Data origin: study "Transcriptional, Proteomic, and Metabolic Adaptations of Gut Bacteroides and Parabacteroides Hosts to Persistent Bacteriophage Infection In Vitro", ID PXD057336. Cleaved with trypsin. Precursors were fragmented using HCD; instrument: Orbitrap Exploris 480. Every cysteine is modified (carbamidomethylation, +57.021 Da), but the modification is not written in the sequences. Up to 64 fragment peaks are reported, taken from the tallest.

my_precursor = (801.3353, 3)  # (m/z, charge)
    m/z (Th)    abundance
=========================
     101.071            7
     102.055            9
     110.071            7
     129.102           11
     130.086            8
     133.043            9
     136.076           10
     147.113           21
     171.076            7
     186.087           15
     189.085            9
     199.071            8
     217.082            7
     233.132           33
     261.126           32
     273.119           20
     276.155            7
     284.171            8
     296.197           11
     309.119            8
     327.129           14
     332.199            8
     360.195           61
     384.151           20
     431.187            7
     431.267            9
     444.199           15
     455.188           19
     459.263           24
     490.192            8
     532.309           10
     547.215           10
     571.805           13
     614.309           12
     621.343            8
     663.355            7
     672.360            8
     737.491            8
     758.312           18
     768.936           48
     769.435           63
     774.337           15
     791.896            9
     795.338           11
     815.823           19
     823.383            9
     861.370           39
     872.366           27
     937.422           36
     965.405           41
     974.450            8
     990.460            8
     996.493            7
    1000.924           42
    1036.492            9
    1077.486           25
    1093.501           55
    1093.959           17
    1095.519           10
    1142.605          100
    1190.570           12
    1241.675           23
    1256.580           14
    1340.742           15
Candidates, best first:
1. ESGQAWIDHDECISCGICHK (confidence 99%)
Monoisotopic mass: 2400.9886 Da
Precursor mass error: -1.9 ppm
Intensity explained: 36%
Bond coverage: 13 of 19
Residues the ladder does not order: E1-S2, G3-Q4, H9-C12, G16-I17
Labelled peaks:
101.071,immonium Q
102.055,a1
110.071,immonium H
129.102,y1-H2O
130.086,y1-NH3
133.043,immonium C(cam)
147.113,y1
189.085,a2
199.071,b2-H2O
217.082,b2
273.119,int. SGQ
284.171,y2
384.151,b4-H2O
431.187,y7++
444.199,y3
455.188,b5-H2O
490.192,int. ECIS
614.309,y5
758.312,y12++
774.337,y6
795.338,parent-H2O+++
815.823,y13++
861.370,y7
872.366,y14++
965.405,y15++
974.450,y8
1000.924,y16++
Further peaks fit a co-eluting peptide: M[Oxidation]IVVPVKEGENIEK (2+, m/z 800.93): b2 261.126, y2 276.155, b3 360.195, b4 459.263, y10 1142.605, y11 1241.675, y12 1340.742